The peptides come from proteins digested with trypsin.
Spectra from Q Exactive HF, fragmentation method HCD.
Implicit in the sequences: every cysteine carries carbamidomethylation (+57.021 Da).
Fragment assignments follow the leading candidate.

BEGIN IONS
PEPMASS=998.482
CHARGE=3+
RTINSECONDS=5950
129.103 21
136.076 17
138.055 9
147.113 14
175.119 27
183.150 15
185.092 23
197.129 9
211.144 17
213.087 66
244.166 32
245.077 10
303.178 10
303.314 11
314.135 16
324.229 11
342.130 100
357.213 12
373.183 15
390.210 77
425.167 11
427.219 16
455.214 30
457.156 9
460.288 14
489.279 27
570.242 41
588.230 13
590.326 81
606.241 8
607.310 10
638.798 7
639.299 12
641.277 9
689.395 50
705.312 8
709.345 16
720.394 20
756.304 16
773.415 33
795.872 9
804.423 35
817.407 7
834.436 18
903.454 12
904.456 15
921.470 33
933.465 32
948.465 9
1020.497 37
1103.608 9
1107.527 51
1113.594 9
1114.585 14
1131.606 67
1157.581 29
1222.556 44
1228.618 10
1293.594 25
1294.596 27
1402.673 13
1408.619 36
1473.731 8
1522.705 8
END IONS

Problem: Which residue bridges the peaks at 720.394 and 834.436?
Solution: The residue mass of asparagine (N) is 114.043, which matches the gap of 114.042.

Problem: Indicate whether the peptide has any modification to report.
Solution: Negative.

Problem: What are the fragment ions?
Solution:
175.119 y1 +R
303.178 y2 +Q
390.210 y3 +S
489.279 y4 +V
590.326 y5 +T
689.395 y6 +V
804.423 y7 +D
933.465 y8 +E
1020.497 y9 +S
1107.527 y10 +S
1222.556 y11 +D
1293.594 y12 +A
1408.619 y13 +D
357.213 b3 +KLD
607.310 b5 +SY
720.394 b6 +L
834.436 b7 +N
921.470 b8 +S
1131.606 b10 +PL
373.183 y3-NH3
427.219 b4-NH3
817.407 b7-NH3
903.454 b8-H2O
1113.594 b10-H2O
1114.585 b10-NH3
1103.608 a10
183.150 int(PL-CO)
185.092 int(SP)
211.144 int(PL)
213.087 int(PD)
245.077 int(DE)
342.130 int(PDE)
455.214 int(LPDE)
570.242 int(PDEID)
641.277 int(PDEIDA)
136.076 immonium Y
1294.596 y12+i

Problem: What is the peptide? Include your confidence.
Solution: KLDSYLNSPLPDEIDADSSEDVTVSQR (near certain, 99%)

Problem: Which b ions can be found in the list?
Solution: b3, b5, b6, b7, b8 and b10.